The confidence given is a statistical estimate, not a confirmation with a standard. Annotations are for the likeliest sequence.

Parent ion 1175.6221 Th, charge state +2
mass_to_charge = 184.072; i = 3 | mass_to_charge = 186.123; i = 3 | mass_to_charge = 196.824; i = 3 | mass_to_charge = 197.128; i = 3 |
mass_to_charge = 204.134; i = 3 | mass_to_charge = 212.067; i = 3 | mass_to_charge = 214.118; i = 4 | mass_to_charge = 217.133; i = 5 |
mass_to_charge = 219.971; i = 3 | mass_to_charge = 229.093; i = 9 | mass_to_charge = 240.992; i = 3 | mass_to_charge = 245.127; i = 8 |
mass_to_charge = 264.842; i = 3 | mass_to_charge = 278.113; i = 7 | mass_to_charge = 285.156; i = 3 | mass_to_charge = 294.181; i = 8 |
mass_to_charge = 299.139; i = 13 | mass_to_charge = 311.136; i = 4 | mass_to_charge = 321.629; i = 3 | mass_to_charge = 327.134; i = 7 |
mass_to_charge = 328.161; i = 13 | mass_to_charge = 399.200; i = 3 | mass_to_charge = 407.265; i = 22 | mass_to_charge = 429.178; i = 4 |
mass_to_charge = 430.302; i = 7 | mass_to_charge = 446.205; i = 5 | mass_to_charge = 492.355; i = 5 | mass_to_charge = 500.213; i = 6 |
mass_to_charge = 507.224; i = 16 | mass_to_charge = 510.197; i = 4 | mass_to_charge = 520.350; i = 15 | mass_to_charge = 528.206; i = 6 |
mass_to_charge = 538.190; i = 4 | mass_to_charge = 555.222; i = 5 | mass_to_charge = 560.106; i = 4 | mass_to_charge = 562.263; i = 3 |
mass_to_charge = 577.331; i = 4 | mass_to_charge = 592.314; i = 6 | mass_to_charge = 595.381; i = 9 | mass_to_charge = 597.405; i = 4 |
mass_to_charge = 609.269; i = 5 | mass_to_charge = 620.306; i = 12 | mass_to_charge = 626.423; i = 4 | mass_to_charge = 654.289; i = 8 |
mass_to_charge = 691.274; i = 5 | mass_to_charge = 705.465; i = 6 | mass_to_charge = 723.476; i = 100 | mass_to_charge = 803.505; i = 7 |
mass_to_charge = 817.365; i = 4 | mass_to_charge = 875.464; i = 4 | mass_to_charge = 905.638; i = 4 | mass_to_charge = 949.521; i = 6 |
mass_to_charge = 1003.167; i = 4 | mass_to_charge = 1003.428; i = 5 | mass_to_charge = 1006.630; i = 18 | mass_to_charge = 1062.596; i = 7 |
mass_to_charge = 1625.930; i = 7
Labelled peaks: 204.13 [y2 +GK], 430.30 [y4 +LL], 626.42 [y6 +PV], 723.48 [y7 +P], 1006.63 [y10 +PSV], 1625.93 [y15], 327.13 [b2 +YY], 555.22 [b4 +NN], 654.29 [b5 +V], 186.12 [y2-H2O], 538.19 [b4-NH3], 299.14 [a2], 285.16 [internal-NVA], 294.18 [internal-VPP], 328.16 [internal-NNV], 399.20 [internal-NNVA], 407.27 [internal-PPVL], 507.22 [internal-PFFD], 520.35 [internal-PPVLL], 577.33 [internal-PSVPPV], 620.31 [internal-PFFDL]
Match: YYNNVAPFFDLPSVPPVLLGK
Estimated probability: 0.90
Alternatives: none found
Chemical formula: C115H168N24O29; Calculated mass: 2349.2409 Da; Precursor error: -4.8 ppm; Intensity explained: 61%; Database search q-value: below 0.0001; Protein's organism: Chlorobaculum tepidum

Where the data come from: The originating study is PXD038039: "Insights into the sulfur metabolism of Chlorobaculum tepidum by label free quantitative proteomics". The sample was prepared from Chlorobaculum tepidum TLS. Recorded for this sample: material: whole cell lysate; time: 40 hours post incubation. Cleaved with trypsin. Note that fragmentation was by HCD.